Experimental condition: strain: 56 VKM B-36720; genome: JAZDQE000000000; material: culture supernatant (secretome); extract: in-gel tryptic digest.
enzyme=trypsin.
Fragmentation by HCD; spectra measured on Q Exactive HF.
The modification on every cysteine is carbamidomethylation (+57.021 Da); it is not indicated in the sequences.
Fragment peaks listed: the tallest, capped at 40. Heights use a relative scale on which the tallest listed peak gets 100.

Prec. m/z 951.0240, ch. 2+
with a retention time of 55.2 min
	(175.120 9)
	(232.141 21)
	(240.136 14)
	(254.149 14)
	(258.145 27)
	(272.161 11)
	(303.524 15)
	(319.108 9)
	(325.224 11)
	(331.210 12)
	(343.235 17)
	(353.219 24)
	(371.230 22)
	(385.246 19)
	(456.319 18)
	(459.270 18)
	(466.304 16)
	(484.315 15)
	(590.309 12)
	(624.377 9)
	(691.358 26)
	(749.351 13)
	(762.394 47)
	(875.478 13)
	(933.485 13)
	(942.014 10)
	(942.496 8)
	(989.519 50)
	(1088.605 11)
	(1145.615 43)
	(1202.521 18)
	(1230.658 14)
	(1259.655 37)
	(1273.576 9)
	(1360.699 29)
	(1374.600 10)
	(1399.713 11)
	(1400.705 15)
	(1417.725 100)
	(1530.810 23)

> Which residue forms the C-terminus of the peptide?
R, that is, arginine.

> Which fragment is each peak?
175.120 = y1 +R | 232.141 = y2 +G | 331.210 = y3 +V | 459.270 = y4 +Q | 590.309 = y5 +M | 691.358 = y6 +T | 762.394 = y7 +A | 875.478 = y8 +I | 989.519 = y9 +N | 1145.615 = y11 +GV | 1259.655 = y12 +N | 1360.699 = y13 +T | 1417.725 = y14 +G | 1530.810 = y15 +L | 258.145 = b3 +VGT | 371.230 = b4 +L | 484.315 = b5 +L | 1399.713 = y14-H2O | 1400.705 = y14-NH3 | 240.136 = b3-H2O | 353.219 = b4-H2O | 466.304 = b5-H2O | 624.377 = b7-H2O | 343.235 = a4 | 456.319 = a5 | 942.014 = prec-H2O 2+ | 254.149 = int. GTL-H2O | 272.161 = int. GTL | 385.246 = int. GTLL

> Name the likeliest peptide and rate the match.
VGTLLGTNGVNIATMQVGR
Chance of being right: 0.99